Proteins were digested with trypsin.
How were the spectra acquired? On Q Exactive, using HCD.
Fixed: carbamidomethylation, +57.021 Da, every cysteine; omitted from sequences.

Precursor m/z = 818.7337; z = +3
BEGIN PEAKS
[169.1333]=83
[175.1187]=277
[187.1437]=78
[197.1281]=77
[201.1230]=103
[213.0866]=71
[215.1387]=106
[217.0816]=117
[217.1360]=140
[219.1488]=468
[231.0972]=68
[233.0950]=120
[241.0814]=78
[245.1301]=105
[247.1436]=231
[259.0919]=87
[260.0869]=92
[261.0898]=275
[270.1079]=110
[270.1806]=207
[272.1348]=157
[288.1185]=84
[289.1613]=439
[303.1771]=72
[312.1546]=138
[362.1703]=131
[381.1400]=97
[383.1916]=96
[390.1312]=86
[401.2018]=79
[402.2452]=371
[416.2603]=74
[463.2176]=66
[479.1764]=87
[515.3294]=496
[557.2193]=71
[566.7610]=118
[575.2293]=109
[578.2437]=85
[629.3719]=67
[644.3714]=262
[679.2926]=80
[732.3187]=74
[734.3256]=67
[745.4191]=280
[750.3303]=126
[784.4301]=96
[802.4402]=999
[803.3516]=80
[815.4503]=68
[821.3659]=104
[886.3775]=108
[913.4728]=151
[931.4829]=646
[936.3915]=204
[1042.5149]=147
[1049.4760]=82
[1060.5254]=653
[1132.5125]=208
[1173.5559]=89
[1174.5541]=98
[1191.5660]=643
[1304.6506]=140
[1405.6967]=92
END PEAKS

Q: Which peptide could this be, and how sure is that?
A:
  VFDTDTAADLTIMEEGTELINR (confidence 0.90)

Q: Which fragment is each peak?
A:
* 175.1187 = y1
* 187.1437 = internal LT-CO
* 197.1281 = internal LT-H2O
* 213.0866 = internal TE-H2O
* 215.1387 = internal LT
* 217.0816 = internal DT
* 217.1360 = internal IM-CO
* 219.1488 = a2
* 231.0972 = internal TE
* 233.0950 = internal ME-CO
* 241.0814 = internal EE-H2O
* 245.1301 = internal IM
* 247.1436 = b2
* 259.0919 = internal EE
* 261.0898 = internal ME
* 270.1079 = internal DTA-H2O
* 272.1348 = y2-NH3
* 288.1185 = internal DTA
* 289.1613 = y2
* 362.1703 = b3
* 390.1312 = internal MEE
* 401.2018 = internal ADLT
* 402.2452 = y3
* 463.2176 = b4
* 479.1764 = internal FDTD
* 515.3294 = y4
* 578.2437 = b5
* 644.3714 = y5
* 679.2926 = b6
* 732.3187 = b7-H2O
* 745.4191 = y6
* 750.3303 = b7
* 784.4301 = y7-H2O
* 802.4402 = y7
* 803.3516 = b8-H2O
* 821.3659 = b8
* 913.4728 = y8-H2O
* 931.4829 = y8
* 936.3915 = b9
* 1042.5149 = y9-H2O
* 1049.4760 = b10
* 1060.5254 = y9
* 1132.5125 = b11-H2O
* 1173.5559 = y10-H2O
* 1174.5541 = y10-H2O 13C
* 1191.5660 = y10
* 1304.6506 = y11
* 1405.6967 = y12
Apparently also in the isolation window: VGIVPGSDTGAFEM(ox)LM(ox)WNVLGAR, 3+, precursor 818.07. Ions: b3 270.1806, y3 303.1771, y4 416.2603, y6 629.3719, y7 815.4503